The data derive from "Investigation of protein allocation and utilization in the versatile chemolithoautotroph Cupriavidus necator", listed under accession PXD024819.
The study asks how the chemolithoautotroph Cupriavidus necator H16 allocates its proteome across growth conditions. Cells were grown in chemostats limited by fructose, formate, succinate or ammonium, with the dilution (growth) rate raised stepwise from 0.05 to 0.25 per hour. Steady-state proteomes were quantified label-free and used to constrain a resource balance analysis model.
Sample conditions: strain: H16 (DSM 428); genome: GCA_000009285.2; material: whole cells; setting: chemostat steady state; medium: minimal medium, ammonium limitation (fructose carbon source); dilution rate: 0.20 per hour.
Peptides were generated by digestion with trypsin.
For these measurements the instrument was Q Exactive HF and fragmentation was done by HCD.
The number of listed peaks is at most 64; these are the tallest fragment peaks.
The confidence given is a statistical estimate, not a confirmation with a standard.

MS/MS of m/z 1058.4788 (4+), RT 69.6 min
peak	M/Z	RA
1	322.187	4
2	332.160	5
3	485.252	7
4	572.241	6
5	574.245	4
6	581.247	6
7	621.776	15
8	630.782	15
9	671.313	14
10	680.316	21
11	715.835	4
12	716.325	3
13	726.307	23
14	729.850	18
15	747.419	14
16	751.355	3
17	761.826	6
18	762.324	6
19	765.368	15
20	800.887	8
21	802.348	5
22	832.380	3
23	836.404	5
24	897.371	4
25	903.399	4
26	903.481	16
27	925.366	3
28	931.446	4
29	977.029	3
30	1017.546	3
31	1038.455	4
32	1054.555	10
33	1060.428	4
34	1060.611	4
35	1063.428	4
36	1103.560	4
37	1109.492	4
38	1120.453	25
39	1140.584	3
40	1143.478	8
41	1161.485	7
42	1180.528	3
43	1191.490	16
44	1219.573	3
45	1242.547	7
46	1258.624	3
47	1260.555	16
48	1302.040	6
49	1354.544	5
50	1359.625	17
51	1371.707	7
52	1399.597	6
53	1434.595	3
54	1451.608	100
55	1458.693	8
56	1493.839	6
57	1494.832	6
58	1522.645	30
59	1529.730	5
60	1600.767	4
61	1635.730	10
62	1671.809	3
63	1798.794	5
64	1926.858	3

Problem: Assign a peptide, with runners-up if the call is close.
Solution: LEEHGAMEYTVVVAAAASDSAAMQYLAPYAGC[Carbamidomethyl]TMGEYFR (prob. 0.99)

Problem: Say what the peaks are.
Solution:
322.19  y2
485.25  y3
671.31  y5
802.35  y6
903.40  y7
1063.43  y8
1120.45  y9
1191.49  y10
1354.54  y11
1451.61  y12
726.31  y12^2+
1522.65  y13
761.83  y13^2+
1635.73  y14
1798.79  y15
1926.86  y16
897.37  b8
1161.49  b10
581.25  b10^2+
1260.56  b11
630.78  b11^2+
1359.63  b12
680.32  b12^2+
1458.69  b13
729.85  b13^2+
1529.73  b14
765.37  b14^2+
1600.77  b15
800.89  b15^2+
1671.81  b16
836.40  b16^2+
1143.48  b10-H2O
572.24  b10-H2O^2+
1242.55  b11-H2O
621.78  b11-H2O^2+
332.16  int. APY
762.32  y13^2+ M+1

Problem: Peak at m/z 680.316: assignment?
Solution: m/z 680.316 represents b12^2+, namely the first 12 residues (LEEHGAMEYTVV), charge 2+.

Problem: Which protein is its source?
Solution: ATP synthase subunit alpha (atpA, Q0K5M5), residues 212 to 250.

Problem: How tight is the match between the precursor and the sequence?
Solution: That is an error of +0.4 ppm, since the calculated m/z is 1058.4783.